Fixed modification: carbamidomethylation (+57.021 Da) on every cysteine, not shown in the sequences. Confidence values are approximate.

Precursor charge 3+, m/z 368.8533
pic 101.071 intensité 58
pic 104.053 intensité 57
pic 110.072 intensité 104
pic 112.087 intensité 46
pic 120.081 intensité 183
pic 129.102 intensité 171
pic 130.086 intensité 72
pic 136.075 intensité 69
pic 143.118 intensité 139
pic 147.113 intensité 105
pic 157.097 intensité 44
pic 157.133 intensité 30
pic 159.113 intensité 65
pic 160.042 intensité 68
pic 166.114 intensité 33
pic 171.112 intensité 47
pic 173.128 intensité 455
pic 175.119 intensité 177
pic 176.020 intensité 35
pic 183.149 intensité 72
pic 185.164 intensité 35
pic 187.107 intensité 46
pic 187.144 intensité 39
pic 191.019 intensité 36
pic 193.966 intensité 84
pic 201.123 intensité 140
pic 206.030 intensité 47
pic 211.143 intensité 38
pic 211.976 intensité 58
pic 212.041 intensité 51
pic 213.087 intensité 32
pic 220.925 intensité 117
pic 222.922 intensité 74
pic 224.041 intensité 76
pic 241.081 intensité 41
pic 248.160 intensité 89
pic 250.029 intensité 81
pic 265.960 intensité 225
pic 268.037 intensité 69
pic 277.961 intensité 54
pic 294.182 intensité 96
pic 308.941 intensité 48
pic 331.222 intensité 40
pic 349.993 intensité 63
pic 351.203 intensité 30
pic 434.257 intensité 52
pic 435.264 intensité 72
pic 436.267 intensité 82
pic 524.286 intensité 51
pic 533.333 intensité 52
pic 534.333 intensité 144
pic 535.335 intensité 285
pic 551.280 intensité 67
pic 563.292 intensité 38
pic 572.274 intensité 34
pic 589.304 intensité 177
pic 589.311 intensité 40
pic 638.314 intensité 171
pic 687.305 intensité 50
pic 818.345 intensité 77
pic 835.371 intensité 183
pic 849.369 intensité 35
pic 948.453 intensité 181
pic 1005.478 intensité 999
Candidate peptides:
1. VGIMDEERR, 0.99
Elemental formula: C44H77N15O16S | Monoisotopic mass: 1103.5393 Da | Share of listed intensity explained: 35% | Measured neutral mass: 1103.538 Da | Order not fixed by the main ion series: M4-D5
Ions assigned:
pic 101.071 intensité 58 [?]
pic 104.053 intensité 57 [Imm-M]
pic 110.072 intensité 104 [?]
pic 112.087 intensité 46 [Imm-R-NH3]
pic 120.081 intensité 183 [?]
pic 129.102 intensité 171 [a2]
pic 130.086 intensité 72 [?]
pic 136.075 intensité 69 [?]
pic 143.118 intensité 139 [?]
pic 147.113 intensité 105 [?]
pic 157.097 intensité 44 [b2]
pic 157.133 intensité 30 [?]
pic 159.113 intensité 65 [?]
pic 160.042 intensité 68 [?]
pic 166.114 intensité 33 [y2++]
pic 171.112 intensité 47 [?]
pic 173.128 intensité 455 [?]
pic 175.119 intensité 177 [y1]
pic 176.020 intensité 35 [?]
pic 183.149 intensité 72 [?]
pic 185.164 intensité 35 [?]
pic 187.107 intensité 46 [?]
pic 187.144 intensité 39 [?]
pic 191.019 intensité 36 [?]
pic 193.966 intensité 84 [?]
pic 201.123 intensité 140 [?]
pic 206.030 intensité 47 [?]
pic 211.143 intensité 38 [?]
pic 211.976 intensité 58 [?]
pic 212.041 intensité 51 [?]
pic 213.087 intensité 32 [?]
pic 220.925 intensité 117 [?]
pic 222.922 intensité 74 [?]
pic 224.041 intensité 76 [?]
pic 241.081 intensité 41 [?]
pic 248.160 intensité 89 [?]
pic 250.029 intensité 81 [?]
pic 265.960 intensité 225 [?]
pic 268.037 intensité 69 [?]
pic 277.961 intensité 54 [?]
pic 294.182 intensité 96 [?]
pic 308.941 intensité 48 [?]
pic 331.222 intensité 40 [y2]
pic 349.993 intensité 63 [?]
pic 351.203 intensité 30 [?]
pic 434.257 intensité 52 [?]
pic 435.264 intensité 72 [?]
pic 436.267 intensité 82 [?]
pic 524.286 intensité 51 [?]
pic 533.333 intensité 52 [?]
pic 534.333 intensité 144 [?]
pic 535.335 intensité 285 [?]
pic 551.280 intensité 67 [?]
pic 563.292 intensité 38 [?]
pic 572.274 intensité 34 [y4-NH3]
pic 589.304 intensité 177 [y4]
pic 589.311 intensité 40 [?]
pic 638.314 intensité 171 [?]
pic 687.305 intensité 50 [y5-NH3]
pic 818.345 intensité 77 [y6-NH3]
pic 835.371 intensité 183 [y6]
pic 849.369 intensité 35 [?]
pic 948.453 intensité 181 [y7]
pic 1005.478 intensité 999 [y8]

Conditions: Protease used: trypsin. Fragments with a clear isotope pattern were recalculated as singly charged ions.